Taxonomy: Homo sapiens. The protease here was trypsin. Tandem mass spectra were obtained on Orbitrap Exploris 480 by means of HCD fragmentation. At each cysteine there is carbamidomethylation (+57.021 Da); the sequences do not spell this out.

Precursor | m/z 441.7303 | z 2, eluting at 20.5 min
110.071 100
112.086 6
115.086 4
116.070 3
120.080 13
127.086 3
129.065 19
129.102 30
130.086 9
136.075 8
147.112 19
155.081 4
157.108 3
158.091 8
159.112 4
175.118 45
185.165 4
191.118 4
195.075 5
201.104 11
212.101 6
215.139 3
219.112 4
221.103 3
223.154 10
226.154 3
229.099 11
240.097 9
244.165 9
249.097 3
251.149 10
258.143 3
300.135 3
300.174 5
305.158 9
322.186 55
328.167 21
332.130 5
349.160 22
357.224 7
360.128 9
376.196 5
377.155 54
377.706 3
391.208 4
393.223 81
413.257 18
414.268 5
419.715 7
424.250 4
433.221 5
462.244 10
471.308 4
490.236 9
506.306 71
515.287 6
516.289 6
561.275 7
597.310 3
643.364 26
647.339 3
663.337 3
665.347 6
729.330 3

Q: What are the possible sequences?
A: (-17.03)-QQHLAFR (confidence 0.99)

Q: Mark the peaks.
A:
175.118 → y1
322.186 → y2
393.223 → y3
506.306 → y4
643.364 → y5
240.097 → b2
377.155 → b3
490.236 → b4
561.275 → b5
157.108 → y1-H2O
158.091 → y1-NH3
305.158 → y2-NH3
376.196 → y3-NH3
377.706 → y6-NH3^2
360.128 → b3-NH3
212.101 → a2
349.160 → a3
462.244 → a4
433.221 → p-NH3^2
191.118 → int(AF-CO)
219.112 → int(AF)
223.154 → int(HL-CO)
251.149 → int(HL)
110.071 → imm(H)
112.086 → imm(R-NH3)
120.080 → imm(F)